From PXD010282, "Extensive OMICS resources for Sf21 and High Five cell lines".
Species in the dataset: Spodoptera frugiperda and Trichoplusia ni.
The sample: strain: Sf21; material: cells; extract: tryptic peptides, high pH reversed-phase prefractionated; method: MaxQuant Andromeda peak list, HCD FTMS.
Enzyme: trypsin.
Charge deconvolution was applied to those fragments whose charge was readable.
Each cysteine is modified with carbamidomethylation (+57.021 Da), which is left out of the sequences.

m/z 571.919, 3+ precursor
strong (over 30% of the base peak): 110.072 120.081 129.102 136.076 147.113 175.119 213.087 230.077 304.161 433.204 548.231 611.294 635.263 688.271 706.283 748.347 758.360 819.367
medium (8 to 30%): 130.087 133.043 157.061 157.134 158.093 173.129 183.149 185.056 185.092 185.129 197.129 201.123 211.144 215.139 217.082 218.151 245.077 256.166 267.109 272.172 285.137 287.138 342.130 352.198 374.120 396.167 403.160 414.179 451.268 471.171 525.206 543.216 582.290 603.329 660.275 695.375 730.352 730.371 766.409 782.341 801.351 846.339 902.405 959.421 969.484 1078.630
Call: EFHEYLM(+15.99)LSDEER
ID confidence: very strong
Modified residues: oxidation on M7; Formula: C74H108N18O27S; Calculated mass: 1712.7352 Da; Cleavages seen: 10 of 12; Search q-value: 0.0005
Fragment assignments: 110.072 -> Imm-H; 120.081 -> Imm-F; 136.076 -> Imm-Y; 158.093 -> y1-NH3; 173.129 -> LS-CO internal; 175.119 -> y1; 201.123 -> LS internal; 217.082 -> DE-CO internal; 245.077 -> DE internal; 267.109 -> HE internal; 285.137 -> FH internal; 287.138 -> y2-NH3; 304.161 -> y2; 374.120 -> DEE internal; 396.167 -> b3-H2O; 414.179 -> b3; 433.204 -> y3; 525.206 -> b4-H2O; 543.216 -> b4; 548.231 -> y4; 635.263 -> y5; 688.271 -> b5-H2O; 706.283 -> b5; 748.347 -> y6; 801.351 -> b6-H2O; 819.367 -> b6; 902.405 -> b7-CH4SO